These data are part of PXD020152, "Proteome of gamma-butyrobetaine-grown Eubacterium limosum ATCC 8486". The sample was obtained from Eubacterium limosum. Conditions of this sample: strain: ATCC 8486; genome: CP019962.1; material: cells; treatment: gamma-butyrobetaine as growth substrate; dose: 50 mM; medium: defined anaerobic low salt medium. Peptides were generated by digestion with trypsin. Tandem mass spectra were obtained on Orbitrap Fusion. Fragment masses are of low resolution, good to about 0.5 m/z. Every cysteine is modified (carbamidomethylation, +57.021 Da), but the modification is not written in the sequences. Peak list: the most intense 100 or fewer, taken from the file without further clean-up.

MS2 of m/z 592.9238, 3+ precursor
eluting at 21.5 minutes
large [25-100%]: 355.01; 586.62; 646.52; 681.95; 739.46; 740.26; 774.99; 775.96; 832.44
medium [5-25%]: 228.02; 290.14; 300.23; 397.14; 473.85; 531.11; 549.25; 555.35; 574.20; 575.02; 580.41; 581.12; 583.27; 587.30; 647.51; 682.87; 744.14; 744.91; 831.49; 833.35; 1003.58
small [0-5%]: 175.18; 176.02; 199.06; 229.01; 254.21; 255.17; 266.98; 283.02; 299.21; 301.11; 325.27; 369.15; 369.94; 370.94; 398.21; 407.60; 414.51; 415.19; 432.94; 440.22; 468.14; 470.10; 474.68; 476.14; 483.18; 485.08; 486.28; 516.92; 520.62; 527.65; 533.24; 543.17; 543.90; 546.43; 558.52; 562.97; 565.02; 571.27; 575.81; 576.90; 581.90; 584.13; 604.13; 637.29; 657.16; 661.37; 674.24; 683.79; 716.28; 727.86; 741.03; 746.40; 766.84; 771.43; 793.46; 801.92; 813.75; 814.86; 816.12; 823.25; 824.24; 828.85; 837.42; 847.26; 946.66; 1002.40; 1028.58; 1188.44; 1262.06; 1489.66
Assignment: LN(+0.98)ADADDDVNAEKDDR (95%)
Modified residues: deamidation on N2
Chemical formula: C69H109N21O34
Monoisotopic mass: 1775.7446 Da
Mass error: +2.8 ppm
Share of listed intensity explained: 55%
Cleavages seen: 11 of 15
Measured neutral mass: 1775.750 Da
What each peak is: 175.18 (y1), 290.14 (y2), 533.24 (y4), 847.26 (y7), 946.66 (y8), 473.85 (y8^2), 646.52 (y11^2), 681.95 (y12^2), 739.46 (y13^2), 774.99 (y14^2), 832.44 (y15^2), 555.35 (y15^3), 300.23 (b3), 415.19 (b4), 831.49 (b8), 558.52 (b11^2), 744.14 (b14^2), 801.92 (b15^2), 397.14 (b4-H2O), 468.14 (b5-H2O), 583.27 (b6-H2O), 549.25 (b11-H2O^2 or y15-H2O^3), 587.30 (prec-H2O^3), 584.13 (b6-H2O isotope)